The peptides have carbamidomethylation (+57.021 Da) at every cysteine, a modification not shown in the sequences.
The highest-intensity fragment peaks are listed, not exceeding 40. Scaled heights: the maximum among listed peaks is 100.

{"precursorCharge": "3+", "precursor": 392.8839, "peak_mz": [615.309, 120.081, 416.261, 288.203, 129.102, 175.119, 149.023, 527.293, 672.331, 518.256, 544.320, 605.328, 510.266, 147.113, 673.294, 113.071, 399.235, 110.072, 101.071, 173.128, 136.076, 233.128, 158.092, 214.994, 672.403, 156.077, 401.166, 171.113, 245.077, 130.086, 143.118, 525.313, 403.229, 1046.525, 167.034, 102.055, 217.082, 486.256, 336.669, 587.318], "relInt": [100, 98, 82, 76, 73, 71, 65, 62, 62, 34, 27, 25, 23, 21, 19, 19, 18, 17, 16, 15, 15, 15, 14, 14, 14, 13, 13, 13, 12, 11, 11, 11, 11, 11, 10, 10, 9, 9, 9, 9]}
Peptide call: LKDEFQQLR
Estimated probability: 0.98
Modifications: none
Formula: C52H85N15O16
Intensity explained: 53%
Bond coverage: 5 of 8
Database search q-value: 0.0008
Neutral mass: 1175.630 Da
Order taken from the database: L1-E4
Annotated peaks: 615.309 is b(5)-H2O, 120.081 is immonium F, 416.261 is y(3), 288.203 is y(2), 175.119 is y(1), 527.293 is y(4)-NH3, 544.320 is y(4), 399.235 is y(3)-NH3, 101.071 is immonium Q, 158.092 is y(1)-NH3, 245.077 is DE internal, 1046.525 is y(8)-NH3, 102.055 is immonium E, 217.082 is DE-CO internal, 486.256 is b(4)

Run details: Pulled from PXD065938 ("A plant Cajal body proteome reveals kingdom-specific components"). The sample was taken from Nicotiana benthamiana. Sample details: material: leaf; extract: streptavidin-enriched biotinylated proteins; treatment: biotin labelling; method: Q Exactive HF, top7; pooled peak list. The proteins underwent trypsin digestion. The peak lists were processed by MaxQuant, which moves fragments of known charge to their 1+ m/z.